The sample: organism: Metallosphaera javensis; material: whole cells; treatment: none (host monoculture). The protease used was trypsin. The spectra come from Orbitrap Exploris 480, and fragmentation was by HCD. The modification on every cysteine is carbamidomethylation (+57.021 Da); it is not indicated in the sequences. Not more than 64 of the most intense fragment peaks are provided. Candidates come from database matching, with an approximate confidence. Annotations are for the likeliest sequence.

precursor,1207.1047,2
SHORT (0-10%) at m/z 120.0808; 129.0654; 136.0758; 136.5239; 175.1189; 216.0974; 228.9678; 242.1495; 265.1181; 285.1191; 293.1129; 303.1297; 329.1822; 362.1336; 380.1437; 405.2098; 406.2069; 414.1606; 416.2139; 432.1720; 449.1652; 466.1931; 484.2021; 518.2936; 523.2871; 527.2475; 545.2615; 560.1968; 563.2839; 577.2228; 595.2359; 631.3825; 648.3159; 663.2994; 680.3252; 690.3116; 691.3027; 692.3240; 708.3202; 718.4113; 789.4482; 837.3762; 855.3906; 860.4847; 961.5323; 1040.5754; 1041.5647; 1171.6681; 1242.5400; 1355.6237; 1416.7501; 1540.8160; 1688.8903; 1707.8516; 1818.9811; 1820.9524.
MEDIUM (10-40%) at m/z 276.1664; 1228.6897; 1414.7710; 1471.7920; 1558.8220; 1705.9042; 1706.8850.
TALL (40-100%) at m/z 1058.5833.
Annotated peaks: 175.1189 = y1, 276.1664 = y2, 518.2936 = y4, 631.3825 = y5, 718.4113 = y6, 789.4482 = y7, 860.4847 = y8, 961.5323 = y9, 1058.5833 = y10, 1171.6681 = y11, 1228.6897 = y12, 1414.7710 = y13, 1471.7920 = y14, 1558.8220 = y15, 1705.9042 = y16, 1818.9811 = y17, 293.1129 = b2, 380.1437 = b3, 595.2359 = b5, 708.3202 = b6, 855.3906 = b7, 1242.5400 = b11, 1355.6237 = b12, 1040.5754 = y10-H2O, 1041.5647 = y10-NH3, 1540.8160 = y15-H2O, 362.1336 = b3-H2O, 449.1652 = b4-H2O, 577.2228 = b5-H2O, 690.3116 = b6-H2O, 837.3762 = b7-H2O, 265.1181 = a2, 680.3252 = a6, 216.0974 = int. SQ, 242.1495 = int. QL, 285.1191 = int. SSQ-H2O, 303.1297 = int. SSQ, 329.1822 = int. SQL, 416.2139 = int. SSQL, 432.1720 = int. ESSQ, 120.0808 = imm. F, 136.0758 = imm. Y
ID: YESSQLFSGWGIPTAASIVE(me)TR 40%